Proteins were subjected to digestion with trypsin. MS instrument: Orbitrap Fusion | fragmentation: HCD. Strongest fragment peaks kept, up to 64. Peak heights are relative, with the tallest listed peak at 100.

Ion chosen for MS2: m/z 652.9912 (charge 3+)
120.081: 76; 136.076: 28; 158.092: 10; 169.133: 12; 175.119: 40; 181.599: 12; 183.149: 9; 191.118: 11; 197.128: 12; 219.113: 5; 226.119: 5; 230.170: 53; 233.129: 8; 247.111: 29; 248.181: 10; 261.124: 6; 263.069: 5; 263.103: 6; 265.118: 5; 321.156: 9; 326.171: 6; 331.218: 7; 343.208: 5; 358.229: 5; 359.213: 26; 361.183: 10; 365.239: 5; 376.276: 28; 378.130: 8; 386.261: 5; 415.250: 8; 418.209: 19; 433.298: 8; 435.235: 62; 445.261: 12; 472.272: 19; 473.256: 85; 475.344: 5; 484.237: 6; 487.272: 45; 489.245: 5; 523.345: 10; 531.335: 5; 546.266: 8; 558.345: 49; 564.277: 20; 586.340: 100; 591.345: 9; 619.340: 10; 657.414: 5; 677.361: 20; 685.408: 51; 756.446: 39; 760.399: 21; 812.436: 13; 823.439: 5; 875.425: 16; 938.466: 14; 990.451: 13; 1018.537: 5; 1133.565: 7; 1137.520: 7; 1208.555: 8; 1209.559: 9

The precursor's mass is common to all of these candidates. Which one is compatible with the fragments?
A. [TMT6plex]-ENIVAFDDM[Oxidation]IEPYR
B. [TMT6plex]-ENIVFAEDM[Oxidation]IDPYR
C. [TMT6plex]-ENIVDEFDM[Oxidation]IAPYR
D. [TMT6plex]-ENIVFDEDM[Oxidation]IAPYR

A, sequence [TMT6plex]-ENIVAFDDM[Oxidation]IEPYR. Ion types: b and y; matched: 11 for A, 6 for B, 6 for C and 6 for D.

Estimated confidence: 0.99
Peak assignments: 175.119 (y1), 435.235 (y3), 564.277 (y4), 677.361 (y5), 359.213 (b1), 473.256 (b2), 586.340 (b3), 685.408 (b4), 756.446 (b5), 1018.537 (b7), 1133.565 (b8), 158.092 (y1-NH3), 321.156 (y2-NH3), 418.209 (y3-NH3), 546.266 (y4-H2O), 760.399 (y6-CH4SO), 875.425 (y7-CH4SO), 990.451 (y8-CH4SO), 1137.520 (y9-CH4SO), 1208.555 (y10-CH4SO), 331.218 (a1), 445.261 (a2), 558.345 (a3), 657.414 (a4), 191.118 (internal AF-CO), 219.113 (internal AF), 233.129 (internal PY-CO), 261.124 (internal PY), 263.069 (internal DM[Oxidation]), 263.103 (internal FD), 378.130 (internal FDD), 120.081 (imm. F), 136.076 (imm. Y), 230.170 (cleaved tag), 1209.559 (y10-CH4SO isotope)